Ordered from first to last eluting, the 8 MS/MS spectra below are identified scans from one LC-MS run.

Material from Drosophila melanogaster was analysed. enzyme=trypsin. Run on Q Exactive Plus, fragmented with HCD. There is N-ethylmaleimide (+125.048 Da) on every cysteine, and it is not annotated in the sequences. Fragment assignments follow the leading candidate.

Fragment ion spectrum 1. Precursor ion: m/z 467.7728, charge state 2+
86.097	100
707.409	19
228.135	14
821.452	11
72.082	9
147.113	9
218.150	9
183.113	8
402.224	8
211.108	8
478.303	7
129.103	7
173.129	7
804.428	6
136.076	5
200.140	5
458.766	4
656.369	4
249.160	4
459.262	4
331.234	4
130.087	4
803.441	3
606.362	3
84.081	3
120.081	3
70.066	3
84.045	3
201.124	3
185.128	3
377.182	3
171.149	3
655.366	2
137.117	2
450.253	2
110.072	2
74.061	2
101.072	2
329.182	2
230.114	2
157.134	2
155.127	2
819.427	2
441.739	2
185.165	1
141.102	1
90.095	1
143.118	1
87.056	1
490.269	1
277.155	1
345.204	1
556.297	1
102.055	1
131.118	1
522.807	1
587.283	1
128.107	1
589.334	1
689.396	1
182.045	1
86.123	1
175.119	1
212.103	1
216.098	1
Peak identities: immonium L/I (86.097), y6 (707.409), b2 (228.135), y7 (821.452), y1 (147.113), y2 (218.150), y7-18^2+ (402.224), b2-17 (211.108), y4 (478.303), y1-18 (129.103), y7-17 (804.428), a2 (200.140), parent-18^2+ (458.766), parent-17^2+ (459.262), y3 (331.234), y1-17 (130.087), y7-18 (803.441), y5 (606.362), immonium K-17 (84.081), immonium F (120.081), immonium Q-17 (84.045), y2-17 (201.124), int(LA) (185.128), int(TQF) (377.182), immonium T (74.061), immonium Q (101.072), b3 (329.182), int(TQ) (230.114), int(LA-28) (157.134), immonium N (87.056), int(TQFL) (490.269), y6-18^2+ (345.204), b5-17 (587.283), y5-17 (589.334), y6-18 (689.396), int(TQ-18) (212.103), int(NT) (216.098)
Hits: {"LNTQFLAK": "confident, 99%"}
Intensity explained: 78%
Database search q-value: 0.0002

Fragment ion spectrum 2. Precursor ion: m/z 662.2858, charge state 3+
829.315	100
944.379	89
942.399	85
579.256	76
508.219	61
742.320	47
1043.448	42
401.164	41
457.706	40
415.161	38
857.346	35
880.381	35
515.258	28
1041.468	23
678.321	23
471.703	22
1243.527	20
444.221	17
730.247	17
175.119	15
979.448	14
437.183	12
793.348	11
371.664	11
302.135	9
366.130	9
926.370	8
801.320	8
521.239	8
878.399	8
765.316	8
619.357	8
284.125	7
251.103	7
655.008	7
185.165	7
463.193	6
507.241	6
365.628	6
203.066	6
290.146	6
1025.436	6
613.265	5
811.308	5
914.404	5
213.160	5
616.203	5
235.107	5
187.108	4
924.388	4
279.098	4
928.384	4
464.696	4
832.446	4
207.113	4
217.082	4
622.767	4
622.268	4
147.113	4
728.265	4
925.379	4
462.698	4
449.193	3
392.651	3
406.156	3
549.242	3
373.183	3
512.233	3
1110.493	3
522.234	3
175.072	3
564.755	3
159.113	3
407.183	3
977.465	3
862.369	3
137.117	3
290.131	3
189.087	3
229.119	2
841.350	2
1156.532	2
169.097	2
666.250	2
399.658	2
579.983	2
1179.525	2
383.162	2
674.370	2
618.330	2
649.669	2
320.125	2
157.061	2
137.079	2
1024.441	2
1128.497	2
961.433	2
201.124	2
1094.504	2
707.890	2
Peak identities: b7 (829.315), y8 (944.379), b8 (942.399), y5 (579.256), y4 (508.219), y6 (742.320), y9 (1043.448), b7^2+ (415.161), y7 (857.346), y8-64 (880.381), y5-64 (515.258), b9 (1041.468), y6-64 (678.321), b8^2+ (471.703), b11 (1243.527), y4-64 (444.221), b6 (730.247), y1 (175.119), y9-64 (979.448), y3 (437.183), y7-64 (793.348), y6^2+ (371.664), int(VSD) (302.135), int(SDY) (366.130), y8-18 (926.370), a7 (801.320), b9^2+ (521.239), b8-64 (878.399), b7-64 (765.316), int(VSD-18) (284.125), int(DY-28) (251.103), int(VI-28) (185.165), b8-17^2+ (463.193), b6^2+ (365.628), int(SD) (203.066), y2 (290.146), y9-18 (1025.436), b11-18^2+ (613.265), b7-18 (811.308), a8 (914.404), int(VI) (213.160), b5 (616.203), int(YA) (235.107), int(VS) (187.108), b8-18 (924.388), int(DY) (279.098), int(YA-28) (207.113), b2 (217.082), b11^2+ M+1 (622.767), b11^2+ (622.268), b8-17 (925.379), b8-18^2+ (462.698), b7-18^2+ (406.156), y3-64 (373.183), b9-18^2+ (512.233), b10-18 (1110.493), int(SD-28) (175.072), b10^2+ (564.755), int(VS-28) (159.113), b9-64 (977.465), y5^2+ (290.131), a2 (189.087), y10 (1156.532), int(VS-18) (169.097), b6-64 (666.250), b11-64 (1179.525), b9-17 (1024.441), b10 (1128.497)
Hits: {"TDM(ox)DHNVIVSDYAAM(ox)DR": "confident, 99%"}
Intensity explained: 86%
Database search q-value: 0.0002

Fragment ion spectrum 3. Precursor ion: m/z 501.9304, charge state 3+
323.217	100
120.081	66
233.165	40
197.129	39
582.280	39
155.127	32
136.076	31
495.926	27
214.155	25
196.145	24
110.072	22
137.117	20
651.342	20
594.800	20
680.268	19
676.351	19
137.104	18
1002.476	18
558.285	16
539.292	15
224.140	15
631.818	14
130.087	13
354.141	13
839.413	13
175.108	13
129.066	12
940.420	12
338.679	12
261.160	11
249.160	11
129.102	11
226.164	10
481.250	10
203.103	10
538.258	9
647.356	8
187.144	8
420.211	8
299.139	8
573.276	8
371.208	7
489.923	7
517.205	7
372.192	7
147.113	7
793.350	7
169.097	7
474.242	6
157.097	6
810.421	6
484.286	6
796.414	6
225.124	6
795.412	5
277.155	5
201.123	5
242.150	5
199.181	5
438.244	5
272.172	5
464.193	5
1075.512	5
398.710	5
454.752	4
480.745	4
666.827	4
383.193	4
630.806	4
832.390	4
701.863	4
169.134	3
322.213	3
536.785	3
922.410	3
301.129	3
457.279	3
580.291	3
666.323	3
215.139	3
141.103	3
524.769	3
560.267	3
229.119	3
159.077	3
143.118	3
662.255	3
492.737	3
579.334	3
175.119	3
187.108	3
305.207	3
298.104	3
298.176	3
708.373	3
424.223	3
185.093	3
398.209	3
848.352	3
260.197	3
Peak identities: parent-18^3+ (495.926), y10^2+ (651.342), y9^2+ (594.800), y1-17 (130.087), a2 (175.108), y1-18 (129.102), b2 (203.103), y8^2+ (538.258), y1 (147.113), y8 (1075.512), y7^2+ (480.745), y6 (832.390), y11^2+ (701.863), b3-18 (298.176), b2-18 (185.093), y2 (260.197)
Hits: {"TTILDKCNETIK": "fairly confident, 90%"}
Intensity explained: 14%
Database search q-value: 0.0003

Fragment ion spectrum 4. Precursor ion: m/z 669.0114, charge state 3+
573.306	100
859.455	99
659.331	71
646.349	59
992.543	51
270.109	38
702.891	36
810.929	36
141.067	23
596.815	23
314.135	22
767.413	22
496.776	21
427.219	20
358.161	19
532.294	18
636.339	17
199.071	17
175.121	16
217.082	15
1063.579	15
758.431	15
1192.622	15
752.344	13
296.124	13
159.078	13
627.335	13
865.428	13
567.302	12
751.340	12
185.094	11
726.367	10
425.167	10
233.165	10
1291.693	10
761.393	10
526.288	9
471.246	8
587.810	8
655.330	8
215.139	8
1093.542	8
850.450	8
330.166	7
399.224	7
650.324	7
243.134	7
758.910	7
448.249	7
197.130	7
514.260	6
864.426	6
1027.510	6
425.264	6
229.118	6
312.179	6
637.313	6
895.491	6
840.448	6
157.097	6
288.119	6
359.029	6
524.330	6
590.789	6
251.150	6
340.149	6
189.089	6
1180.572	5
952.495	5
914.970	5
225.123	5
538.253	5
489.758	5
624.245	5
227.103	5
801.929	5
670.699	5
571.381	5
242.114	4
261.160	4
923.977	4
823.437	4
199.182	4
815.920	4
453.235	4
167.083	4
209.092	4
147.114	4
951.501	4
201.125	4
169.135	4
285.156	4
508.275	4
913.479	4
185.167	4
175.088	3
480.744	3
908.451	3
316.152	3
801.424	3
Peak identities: y15^3+ (573.306), y15^2+ (859.455), y11^2+ (646.349), y8 (992.543), b3-18 (270.109), y12^2+ (702.891), y14^2+ (810.929), b2-18 (141.067), y10^2+ (596.815), int(SEP) (314.135), y13^2+ (767.413), y8^2+ (496.776), int(PSEI) (427.219), y9^2+ (532.294), int(SE-18) (199.071), y1 (175.121), int(SE) (217.082), y9 (1063.579), y6 (758.431), y10 (1192.622), int(SEP-18) (296.124), b2 (159.078), int(PS) (185.094), y11 (1291.693), int(PSEIV) (526.288), int(EIVE) (471.246), y10-18^2+ (587.810), int(PSEIVE) (655.330), int(EI-28) (215.139), y15-18^2+ (850.450), int(SEI) (330.166), int(EI) (243.134), y7^2+ (448.249), y3 (425.264), int(VE) (229.118), y2 (312.179), y7 (895.491), int(PS-28) (157.097), b3 (288.119), y4 (524.330), int(IH) (251.150), int(SE-28) (189.089), y16-18^2+ (914.970), int(EI-18) (225.123), int(EP) (227.103), y14-18^2+ (801.929), y16^2+ (923.977), int(PS-18) (167.083), int(EP-18) (209.092), int(VE-28) (201.125)
Hits: {"ASEPSEIVEAPHSFVIHR": "confident, 99%"}
Intensity explained: 69%
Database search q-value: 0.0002

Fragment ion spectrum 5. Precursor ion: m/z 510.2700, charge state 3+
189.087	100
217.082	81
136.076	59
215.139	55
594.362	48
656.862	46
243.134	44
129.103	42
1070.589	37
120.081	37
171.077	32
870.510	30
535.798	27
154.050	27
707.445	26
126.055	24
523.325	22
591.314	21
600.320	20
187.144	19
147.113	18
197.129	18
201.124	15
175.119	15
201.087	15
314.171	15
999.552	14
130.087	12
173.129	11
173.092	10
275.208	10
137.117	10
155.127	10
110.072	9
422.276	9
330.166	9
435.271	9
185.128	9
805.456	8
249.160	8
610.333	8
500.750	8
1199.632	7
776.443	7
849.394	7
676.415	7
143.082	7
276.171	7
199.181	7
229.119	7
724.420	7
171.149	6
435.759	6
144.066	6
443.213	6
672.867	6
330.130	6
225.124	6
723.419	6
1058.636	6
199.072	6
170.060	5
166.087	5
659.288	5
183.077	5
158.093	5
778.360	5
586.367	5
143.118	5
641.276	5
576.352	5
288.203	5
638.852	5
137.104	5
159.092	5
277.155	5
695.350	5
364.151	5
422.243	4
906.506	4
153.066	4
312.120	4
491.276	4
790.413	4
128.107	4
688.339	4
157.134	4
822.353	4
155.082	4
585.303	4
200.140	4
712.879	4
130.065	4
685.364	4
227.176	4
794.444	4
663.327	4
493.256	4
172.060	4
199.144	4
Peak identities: a2 (189.087), b2 (217.082), immonium Y (136.076), int(EL-28) (215.139), y5 (594.362), y11^2+ (656.862), int(EL) (243.134), y1-18 (129.103), y9 (1070.589), immonium F (120.081), y7 (870.510), y9^2+ (535.798), y6 (707.445), y4 (523.325), y10-18^2+ (591.314), y10^2+ (600.320), y1 (147.113), int(EA) (201.087), int(LEA) (314.171), y8 (999.552), y1-17 (130.087), int(AT) (173.092), y2 (275.208), y3 (422.276), b3 (330.166), int(LA) (185.128), int(YL-28) (249.160), y10 (1199.632), int(FK) (276.171), y7^2+ (435.759), int(ELEA) (443.213), int(EAE) (330.130), int(EL-18) (225.124), b2-18 (199.072), b6 (659.288), int(EA-18) (183.077), b6-18 (641.276), y5-18 (576.352), int(YL) (277.155), int(AEY) (364.151), int(EAE-18) (312.120), y8-18^2+ (491.276), int(LA-28) (157.134), b7 (822.353), int(AT-18) (155.082)
Hits: {"SELEAEYLATFKK": "confident, 99%"}
Intensity explained: 68%
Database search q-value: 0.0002

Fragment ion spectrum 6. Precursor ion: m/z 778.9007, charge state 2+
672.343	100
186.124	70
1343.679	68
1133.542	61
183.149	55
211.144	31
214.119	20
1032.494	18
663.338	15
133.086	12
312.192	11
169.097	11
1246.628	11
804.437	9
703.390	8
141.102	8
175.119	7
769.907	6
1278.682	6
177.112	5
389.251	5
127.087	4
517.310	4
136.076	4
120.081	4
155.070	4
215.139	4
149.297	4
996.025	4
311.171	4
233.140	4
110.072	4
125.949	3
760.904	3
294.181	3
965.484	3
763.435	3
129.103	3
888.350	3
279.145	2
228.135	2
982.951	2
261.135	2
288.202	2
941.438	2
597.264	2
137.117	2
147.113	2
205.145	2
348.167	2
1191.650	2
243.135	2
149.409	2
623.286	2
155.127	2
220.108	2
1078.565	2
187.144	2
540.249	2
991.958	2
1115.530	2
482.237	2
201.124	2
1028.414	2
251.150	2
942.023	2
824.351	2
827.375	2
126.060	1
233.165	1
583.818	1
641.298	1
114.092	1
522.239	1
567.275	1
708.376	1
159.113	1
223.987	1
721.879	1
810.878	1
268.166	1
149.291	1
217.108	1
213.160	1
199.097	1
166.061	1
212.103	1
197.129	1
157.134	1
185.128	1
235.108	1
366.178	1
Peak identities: y10^2+ (672.343), a2 (186.124), y10 (1343.679), y8 (1133.542), int(PI-28) (183.149), int(PI) (211.144), b2 (214.119), y7 (1032.494), y10-18^2+ (663.338), int(PIT) (312.192), y9 (1246.628), y6 (804.437), y5 (703.390), y1 (175.119), y3 (389.251), y4 (517.310), int(IT) (215.139), b3 (311.171), int(PIT-18) (294.181), y2 (288.202), int(IT-28) (187.144), int(PITC) (540.249), y8-18 (1115.530), int(PITCTW) (827.375), int(PITCT) (641.298), y8^2+ (567.275), y11^2+ (721.879), int(VP) (197.129)
Hits: {"NVPITCTWQTLR": "confident, 99%"}
Intensity explained: 76%
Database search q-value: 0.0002

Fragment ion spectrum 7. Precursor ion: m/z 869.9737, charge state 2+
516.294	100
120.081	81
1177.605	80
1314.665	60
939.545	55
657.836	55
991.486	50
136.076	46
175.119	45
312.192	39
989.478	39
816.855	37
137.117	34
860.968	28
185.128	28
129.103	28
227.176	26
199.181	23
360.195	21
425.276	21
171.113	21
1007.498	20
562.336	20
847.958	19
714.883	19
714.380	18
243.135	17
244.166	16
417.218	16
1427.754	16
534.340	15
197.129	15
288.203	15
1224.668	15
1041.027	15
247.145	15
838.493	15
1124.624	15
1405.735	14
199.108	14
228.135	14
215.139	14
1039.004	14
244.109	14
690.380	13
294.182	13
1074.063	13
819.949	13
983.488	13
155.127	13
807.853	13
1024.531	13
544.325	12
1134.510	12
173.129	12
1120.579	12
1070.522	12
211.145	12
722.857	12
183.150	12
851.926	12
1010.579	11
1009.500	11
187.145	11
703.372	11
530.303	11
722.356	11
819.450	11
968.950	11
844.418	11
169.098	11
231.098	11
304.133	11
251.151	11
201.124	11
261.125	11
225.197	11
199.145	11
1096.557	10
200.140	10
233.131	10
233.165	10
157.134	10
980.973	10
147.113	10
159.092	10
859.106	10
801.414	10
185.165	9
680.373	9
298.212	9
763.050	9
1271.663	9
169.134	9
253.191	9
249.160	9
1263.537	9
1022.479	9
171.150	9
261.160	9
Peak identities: immonium F (120.081), y10 (1177.605), y11 (1314.665), y11^2+ (657.836), y1 (175.119), b3 (312.192), parent-18^2+ (860.968), b4 (425.276), a2 (171.113), y8 (1007.498), b5 (562.336), y12^2+ M+1 (714.883), y12^2+ (714.380), y12 (1427.754), a5 (534.340), b2 (199.108), b3-18 (294.182), y14^2+ M+1 (819.949), b5-18 (544.325), y9 (1120.579), y14^2+ (819.450)
Hits: {"TPILHGLCTLGFSVR": "confident, 99%"}
Intensity explained: 32%
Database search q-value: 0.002

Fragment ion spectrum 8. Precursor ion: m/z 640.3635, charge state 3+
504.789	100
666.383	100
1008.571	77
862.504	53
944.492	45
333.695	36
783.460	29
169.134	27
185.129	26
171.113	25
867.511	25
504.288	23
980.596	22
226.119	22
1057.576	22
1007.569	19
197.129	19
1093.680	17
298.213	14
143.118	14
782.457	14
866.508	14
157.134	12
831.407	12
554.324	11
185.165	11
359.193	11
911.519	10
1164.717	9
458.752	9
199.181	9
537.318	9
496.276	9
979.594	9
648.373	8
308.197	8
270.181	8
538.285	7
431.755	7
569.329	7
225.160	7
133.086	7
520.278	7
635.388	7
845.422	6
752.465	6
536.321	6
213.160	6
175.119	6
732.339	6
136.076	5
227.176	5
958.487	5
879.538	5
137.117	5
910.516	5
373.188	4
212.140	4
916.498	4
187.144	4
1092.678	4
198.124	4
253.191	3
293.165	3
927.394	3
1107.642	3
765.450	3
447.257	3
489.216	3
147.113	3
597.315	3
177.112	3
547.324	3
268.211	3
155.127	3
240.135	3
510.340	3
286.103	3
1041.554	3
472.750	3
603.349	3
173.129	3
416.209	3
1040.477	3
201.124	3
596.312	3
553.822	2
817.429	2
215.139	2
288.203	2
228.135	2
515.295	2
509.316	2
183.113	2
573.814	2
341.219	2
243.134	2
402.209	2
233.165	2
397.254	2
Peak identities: y6 (666.383), y8 (862.504), b7 (944.492), y6^2+ (333.695), b8 (1057.576), b6 (831.407), a2 (185.165), y3 (359.193), y6-18 (648.373), int(PPL) (308.197), y8^2+ (431.755), y5 (569.329), int(PPLPD) (520.278), b2 (213.160), a7 (916.498), y7 (765.450), int(FCL) (489.216), y1 (147.113), b7^2+ (472.750), b5 (603.349), b6^2+ (416.209)
Hits: {"LVDKFCLIPVPPLPDK": "confident, 99%"}
Intensity explained: 31%
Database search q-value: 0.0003
Likely interfering peptide: GIVPQFVTFLR/2 at m/z 638.88, with b2 (171.113), y1 (175.119), b3 (270.181), y2 (288.203), y4 (536.321), y5 (635.388), y6 (782.457), y7 (910.516), y8 (1007.569)